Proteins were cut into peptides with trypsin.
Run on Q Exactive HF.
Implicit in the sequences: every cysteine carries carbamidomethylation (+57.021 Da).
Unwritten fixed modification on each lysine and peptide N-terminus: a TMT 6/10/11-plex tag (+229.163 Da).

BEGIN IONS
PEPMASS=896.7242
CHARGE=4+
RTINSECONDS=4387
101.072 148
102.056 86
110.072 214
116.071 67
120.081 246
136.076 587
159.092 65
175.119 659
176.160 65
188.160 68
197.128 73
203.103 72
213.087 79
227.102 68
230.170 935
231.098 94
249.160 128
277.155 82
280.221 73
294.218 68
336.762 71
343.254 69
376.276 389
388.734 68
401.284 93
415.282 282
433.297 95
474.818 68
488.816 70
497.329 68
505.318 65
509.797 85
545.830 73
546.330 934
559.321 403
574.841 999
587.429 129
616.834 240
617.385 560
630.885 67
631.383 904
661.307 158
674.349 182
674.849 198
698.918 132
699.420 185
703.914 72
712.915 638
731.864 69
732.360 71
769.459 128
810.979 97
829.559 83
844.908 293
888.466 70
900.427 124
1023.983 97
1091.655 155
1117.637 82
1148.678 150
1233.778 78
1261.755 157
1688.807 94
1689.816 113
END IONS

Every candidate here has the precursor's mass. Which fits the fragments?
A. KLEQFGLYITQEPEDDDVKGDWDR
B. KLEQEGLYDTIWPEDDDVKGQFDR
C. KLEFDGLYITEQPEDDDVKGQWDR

KLEFDGLYITEQPEDDDVKGQWDR (C). b and y ions matched: 5 for A, 5 for B and 23 for C.

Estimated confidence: firm
Annotation: y1 at 175.119; y5 at 661.307; y7 at 1117.637; y7^2+ at 559.321; y8^2+ at 616.834; y9^2+ at 674.349; y10^2+ at 731.864; y12 at 1688.807; y12^2+ at 844.908; y15^2+ at 1023.983; b1 at 587.429; b1^2+ at 294.218; b3 at 829.559; b3^2+ at 415.282; b4^2+ at 488.816; b5 at 1091.655; b5^2+ at 546.330; b6 at 1148.678; b6^2+ at 574.841; b7 at 1261.755; b7^2+ at 631.383; b8^2+ at 712.915; b9^2+ at 769.459; y13-17^2+ at 900.427; b8-18^2+ at 703.914; b10-18^2+ at 810.979; int. TE-28 at 203.103; int. TE-18 at 213.087; int. PE at 227.102; int. TE at 231.098; int. LY-28 at 249.160; int. LY at 277.155; imm. Q at 101.072; imm. E at 102.056; imm. F at 120.081; imm. Y at 136.076; imm. W at 159.092; intact tag at 230.170; y9^2+ isotope at 674.849; y10^2+ isotope at 732.360; y12 isotope at 1689.816